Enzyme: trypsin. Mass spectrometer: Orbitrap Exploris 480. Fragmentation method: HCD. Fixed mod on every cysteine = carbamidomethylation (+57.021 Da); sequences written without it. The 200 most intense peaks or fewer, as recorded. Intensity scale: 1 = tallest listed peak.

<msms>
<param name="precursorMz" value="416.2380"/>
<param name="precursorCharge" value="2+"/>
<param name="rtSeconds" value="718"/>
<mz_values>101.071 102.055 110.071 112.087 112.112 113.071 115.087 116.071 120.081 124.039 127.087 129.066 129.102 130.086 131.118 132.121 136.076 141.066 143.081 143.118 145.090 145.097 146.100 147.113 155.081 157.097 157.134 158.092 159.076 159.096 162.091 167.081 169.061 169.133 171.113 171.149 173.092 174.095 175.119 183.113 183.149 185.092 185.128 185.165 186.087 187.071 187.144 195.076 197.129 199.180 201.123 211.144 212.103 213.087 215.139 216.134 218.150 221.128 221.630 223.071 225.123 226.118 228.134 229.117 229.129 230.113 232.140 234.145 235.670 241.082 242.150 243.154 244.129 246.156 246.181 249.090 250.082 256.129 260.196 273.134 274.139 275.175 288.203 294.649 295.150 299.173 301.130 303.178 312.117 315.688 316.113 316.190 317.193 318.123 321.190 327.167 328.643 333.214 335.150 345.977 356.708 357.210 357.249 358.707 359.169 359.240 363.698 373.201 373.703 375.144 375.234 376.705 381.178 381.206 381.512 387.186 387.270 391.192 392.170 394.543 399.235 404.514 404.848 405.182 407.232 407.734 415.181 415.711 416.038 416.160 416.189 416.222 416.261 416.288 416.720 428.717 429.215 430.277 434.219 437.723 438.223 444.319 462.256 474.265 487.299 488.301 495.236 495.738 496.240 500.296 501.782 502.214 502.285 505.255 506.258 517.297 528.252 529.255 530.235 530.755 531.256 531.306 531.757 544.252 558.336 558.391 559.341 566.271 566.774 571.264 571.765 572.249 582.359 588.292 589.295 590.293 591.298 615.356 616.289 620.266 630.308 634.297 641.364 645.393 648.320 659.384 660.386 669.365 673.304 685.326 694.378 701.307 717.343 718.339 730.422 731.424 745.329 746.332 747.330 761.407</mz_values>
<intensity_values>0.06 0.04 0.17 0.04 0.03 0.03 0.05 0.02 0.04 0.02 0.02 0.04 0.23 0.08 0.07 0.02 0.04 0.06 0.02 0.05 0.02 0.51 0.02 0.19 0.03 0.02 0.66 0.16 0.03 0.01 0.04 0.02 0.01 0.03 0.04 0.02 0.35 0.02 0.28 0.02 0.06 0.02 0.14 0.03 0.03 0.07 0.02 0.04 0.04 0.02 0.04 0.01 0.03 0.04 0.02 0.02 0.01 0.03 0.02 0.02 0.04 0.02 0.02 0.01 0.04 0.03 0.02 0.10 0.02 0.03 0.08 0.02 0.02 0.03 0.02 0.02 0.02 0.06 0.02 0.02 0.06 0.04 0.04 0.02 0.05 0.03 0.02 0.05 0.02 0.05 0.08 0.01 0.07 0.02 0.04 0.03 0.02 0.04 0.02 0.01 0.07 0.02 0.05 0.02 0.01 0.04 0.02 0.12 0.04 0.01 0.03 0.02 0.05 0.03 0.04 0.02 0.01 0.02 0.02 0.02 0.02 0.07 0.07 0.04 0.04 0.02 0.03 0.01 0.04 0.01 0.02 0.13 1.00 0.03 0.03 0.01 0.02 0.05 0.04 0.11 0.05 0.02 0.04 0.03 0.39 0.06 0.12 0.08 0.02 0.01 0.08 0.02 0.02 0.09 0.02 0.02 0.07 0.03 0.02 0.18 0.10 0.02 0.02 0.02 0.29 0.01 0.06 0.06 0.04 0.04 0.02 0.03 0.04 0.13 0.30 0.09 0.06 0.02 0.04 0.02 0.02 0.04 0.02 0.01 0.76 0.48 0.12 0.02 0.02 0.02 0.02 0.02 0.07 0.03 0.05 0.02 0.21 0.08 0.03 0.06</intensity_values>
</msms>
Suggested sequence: TATAGLAAR
Chance of being right: 99%
Lower-ranked matches: none found
Modified residues: none; Precursor mass error: +0.5 ppm; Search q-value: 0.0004; Measured neutral mass: 830.461 Da; Order not shown by the fragments: none
Peak annotations: 175.119 (y1), 246.156 (y2), 317.193 (y3), 430.277 (y4), 487.299 (y5), 558.336 (y6), 659.384 (y7), 730.422 (y8), 173.092 (b2), 274.139 (b3), 158.092 (y1-NH3), 229.129 (y2-NH3), 321.190 (y7-H2O^2), 356.708 (y8-H2O^2), 155.081 (b2-H2O), 256.129 (b3-H2O), 327.167 (b4-H2O), 145.097 (a2), 407.232 (p-H2O^2), 212.103 (internal TAG-H2O), 226.118 (internal ATA-H2O), 230.113 (internal TAG), 244.129 (internal ATA), 112.087 (imm. R-NH3), 146.100 (a2 13C), 159.096 (y1-NH3 13C), 174.095 (b2 13C), 357.210 (y8-H2O^2 13C), 407.734 (p-H2O^2 13C), 488.301 (y5 13C), 559.341 (y6 13C), 660.386 (y7 13C), 731.424 (y8 13C)
Likely co-fragmented peptide: ALGEEVSK (2+), giving 147.113 (y1), 185.128 (b2), 234.145 (y2), 242.150 (b3), 333.214 (y3), 462.256 (y4), 591.298 (y5), 648.320 (y6), 761.407 (y7)